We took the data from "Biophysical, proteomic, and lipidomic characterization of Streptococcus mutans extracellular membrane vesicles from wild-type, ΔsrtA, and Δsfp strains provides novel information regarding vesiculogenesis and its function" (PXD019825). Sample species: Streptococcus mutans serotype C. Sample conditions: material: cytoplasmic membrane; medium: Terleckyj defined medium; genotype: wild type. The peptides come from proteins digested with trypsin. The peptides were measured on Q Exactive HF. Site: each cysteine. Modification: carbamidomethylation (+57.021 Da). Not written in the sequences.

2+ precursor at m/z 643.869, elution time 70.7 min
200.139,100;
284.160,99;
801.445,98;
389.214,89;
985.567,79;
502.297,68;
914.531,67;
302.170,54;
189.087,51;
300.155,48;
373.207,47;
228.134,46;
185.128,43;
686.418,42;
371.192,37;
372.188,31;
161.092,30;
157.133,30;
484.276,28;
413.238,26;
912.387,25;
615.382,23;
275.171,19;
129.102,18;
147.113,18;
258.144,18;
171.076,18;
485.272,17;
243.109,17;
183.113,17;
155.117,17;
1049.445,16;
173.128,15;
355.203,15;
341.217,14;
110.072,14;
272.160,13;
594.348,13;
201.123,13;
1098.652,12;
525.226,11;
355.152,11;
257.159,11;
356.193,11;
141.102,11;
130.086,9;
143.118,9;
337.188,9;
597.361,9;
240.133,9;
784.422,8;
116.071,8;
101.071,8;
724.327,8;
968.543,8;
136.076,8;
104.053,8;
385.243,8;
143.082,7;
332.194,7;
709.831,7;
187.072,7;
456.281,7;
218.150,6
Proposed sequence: TSIAIDAIINQK
Confidence: 0.99
Modifications: none; Formula: C56H99N15O19; Matched intensity: 76%; Protein's organism: Streptococcus mutans
Explained peaks: 284.160 [b3-H2O+], 801.445 [y7+], 389.214 [y3+], 985.567 [y9+], 502.297 [y4+], 914.531 [y8+], 302.170 [b3+], 189.087 [b2+], 300.155 [AID internal], 373.207 [b4+], 185.128 [IA internal], 686.418 [y6+], 371.192 [AIDA internal], 372.188 [y3-NH3+], 161.092 [a2+], 157.133 [IA-CO internal], 484.276 [y9-H2O++], 413.238 [IAID internal], 615.382 [y5+], 275.171 [y2+], 129.102 [y1-H2O+], 147.113 [y1+], 258.144 [y2-NH3+], 171.076 [b2-H2O+], 485.272 [y4-NH3+], 243.109 [NQ internal], 183.113 [SI-H2O internal], 173.128 [SI-CO internal], 272.160 [SIA internal], 201.123 [SI internal], 1098.652 [y10+], 257.159 [y2-H2O+], 356.193 [INQ internal], 130.086 [y1-NH3+], 784.422 [y7-NH3+], 101.071 [immonium Q], 968.543 [y9-NH3+], 385.243 [SIAI internal], 187.072 [DA internal]
Looks chimeric with: NIIAVGAGALHGMGYGDNAK, 3+, precursor 643.66. Ions: 218.150 [y2+], 228.134 [b2+], 332.194 [y3+], 341.217 [b3+], 724.327 [y7+], 912.387 [y9+], 1049.445 [y10+]